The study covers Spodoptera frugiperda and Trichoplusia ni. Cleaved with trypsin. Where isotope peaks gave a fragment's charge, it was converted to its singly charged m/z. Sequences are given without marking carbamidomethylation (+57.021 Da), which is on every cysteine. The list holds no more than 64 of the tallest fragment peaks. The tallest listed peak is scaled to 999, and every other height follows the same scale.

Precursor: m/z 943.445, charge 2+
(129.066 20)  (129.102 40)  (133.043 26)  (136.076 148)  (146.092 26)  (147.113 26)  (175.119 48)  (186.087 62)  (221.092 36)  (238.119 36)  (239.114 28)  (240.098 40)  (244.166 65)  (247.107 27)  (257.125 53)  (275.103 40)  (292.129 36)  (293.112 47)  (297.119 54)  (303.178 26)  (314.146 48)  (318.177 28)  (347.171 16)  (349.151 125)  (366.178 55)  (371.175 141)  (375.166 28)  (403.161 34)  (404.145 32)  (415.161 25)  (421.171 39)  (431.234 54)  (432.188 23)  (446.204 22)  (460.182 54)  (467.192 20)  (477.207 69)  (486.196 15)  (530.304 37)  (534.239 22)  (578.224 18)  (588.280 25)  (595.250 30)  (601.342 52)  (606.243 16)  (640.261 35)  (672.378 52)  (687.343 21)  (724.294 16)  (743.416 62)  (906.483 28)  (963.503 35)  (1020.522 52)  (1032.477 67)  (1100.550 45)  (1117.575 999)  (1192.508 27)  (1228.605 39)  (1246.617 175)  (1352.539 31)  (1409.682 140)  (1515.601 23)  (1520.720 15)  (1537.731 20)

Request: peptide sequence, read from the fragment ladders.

The 2+ precursor ion, m/z 943.445, has neutral mass 1884.875 Da.

y-ion series, C-terminus onward, starting at 19.018 (water plus a proton):
y1 175.119: +156.101 = R
y2 303.178: +128.059 = Q
y3 431.234: +128.056 = Q
y4 530.304: +99.070 = V
y5 601.342: +71.038 = A
y6 672.378: +71.036 = A
y7 743.416: +71.038 = A
y8 906.483: +163.067 = Y
y9 963.503: +57.020 = G
y10 1020.522: +57.019 = G
y11 1117.575: +97.053 = P
y12 1246.617: +129.042 = E
y13 1409.682: +163.065 = Y
y14 1537.731: +128.049 = Q
From the end of the y ladder to the whole peptide (MH+): 348.15 = a stretch of undetermined residues

The b-ion series, read from the N-terminus, with a start of 1.007 (one proton):
b2 221.092: +220.085 = a gap that may be G + Y (this step gives no order)
b3 349.151: +128.059 = Q
b4 477.207: +128.056 = Q

Sequence with mass gaps: [220.085]QQYEPGGYAAAVQQR.

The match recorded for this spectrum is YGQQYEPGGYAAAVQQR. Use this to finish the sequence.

220.085: YG, 220.085 by calculation
The whole peptide comes to 1884.875 Da, against 1884.875 measured.

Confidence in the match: 0.99
Marked peaks: immonium Y = 136.076, y1 = 175.119, GQ internal = 186.087, b2 = 221.092, QQ internal = 257.125, YE-H2O internal = 275.103, QY internal = 292.129, YE internal = 293.112, y2 = 303.178, GQQ internal = 314.146, b3 = 349.151, PGGY internal = 375.166, QYE-H2O internal = 403.161, QYE internal = 421.171, y3 = 431.234, PGGYA internal = 446.204, b4-NH3 = 460.182, b4 = 477.207, y4 = 530.304, y5 = 601.342, y6 = 672.378, y7 = 743.416, y8 = 906.483, y9 = 963.503, y10 = 1020.522, y11-NH3 = 1100.550, y11 = 1117.575, y12-H2O = 1228.605, y12 = 1246.617, y13 = 1409.682, y14-NH3 = 1520.720, y14 = 1537.731